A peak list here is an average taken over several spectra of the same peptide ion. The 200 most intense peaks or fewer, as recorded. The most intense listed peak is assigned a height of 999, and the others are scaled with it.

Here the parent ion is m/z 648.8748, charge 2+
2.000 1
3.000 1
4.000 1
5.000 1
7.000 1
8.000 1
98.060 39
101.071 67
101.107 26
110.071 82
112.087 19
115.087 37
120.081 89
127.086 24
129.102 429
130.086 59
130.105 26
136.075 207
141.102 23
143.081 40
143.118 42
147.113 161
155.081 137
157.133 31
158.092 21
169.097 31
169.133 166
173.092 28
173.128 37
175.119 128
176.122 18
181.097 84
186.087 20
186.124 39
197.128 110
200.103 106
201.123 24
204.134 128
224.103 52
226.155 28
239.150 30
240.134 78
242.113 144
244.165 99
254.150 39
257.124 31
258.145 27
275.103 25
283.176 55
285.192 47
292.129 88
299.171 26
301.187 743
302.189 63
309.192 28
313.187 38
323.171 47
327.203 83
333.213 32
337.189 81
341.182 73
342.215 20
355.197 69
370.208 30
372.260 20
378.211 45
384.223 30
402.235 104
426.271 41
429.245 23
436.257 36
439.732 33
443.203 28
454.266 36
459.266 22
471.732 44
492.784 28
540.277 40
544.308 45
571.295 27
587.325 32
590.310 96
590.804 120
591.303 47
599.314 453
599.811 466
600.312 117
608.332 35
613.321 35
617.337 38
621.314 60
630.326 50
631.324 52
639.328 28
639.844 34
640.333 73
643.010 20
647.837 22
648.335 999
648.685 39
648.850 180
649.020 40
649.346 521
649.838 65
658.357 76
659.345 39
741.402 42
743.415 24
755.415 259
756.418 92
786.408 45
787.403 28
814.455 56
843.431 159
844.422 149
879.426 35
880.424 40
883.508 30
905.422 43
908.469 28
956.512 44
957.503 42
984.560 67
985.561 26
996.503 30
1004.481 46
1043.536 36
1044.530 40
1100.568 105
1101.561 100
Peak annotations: 147.11 -> y1, 244.17 -> y2, 372.26 -> y3, 743.42 -> y6, 814.46 -> y7, 984.56 -> y9, 492.78 -> y9 2+, 143.08 -> b2, 200.10 -> b3, 313.19 -> b4, 370.21 -> b5, 129.10 -> y1-H2O, 130.09 -> y1-NH3, 226.16 -> y2-H2O, 426.27 -> y4-NH3, 115.09 -> a2, 285.19 -> a4, 342.22 -> a5, 101.11 -> immonium K, 110.07 -> immonium H, 136.08 -> immonium Y, 130.11 -> y1-H2O M+1, 985.56 -> y9 M+1
Proposed peptides:
1. AAGLGIAYHAKPK - 90%
PTMs: none
Intensity explained: 16%
Cleavages seen: 9 of 12
Protein match: Phosphoserine phosphatase (serB, P0AGB0)
Location: 282-294

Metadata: The sample is from Escherichia coli. Ion dissociation was performed by HCD.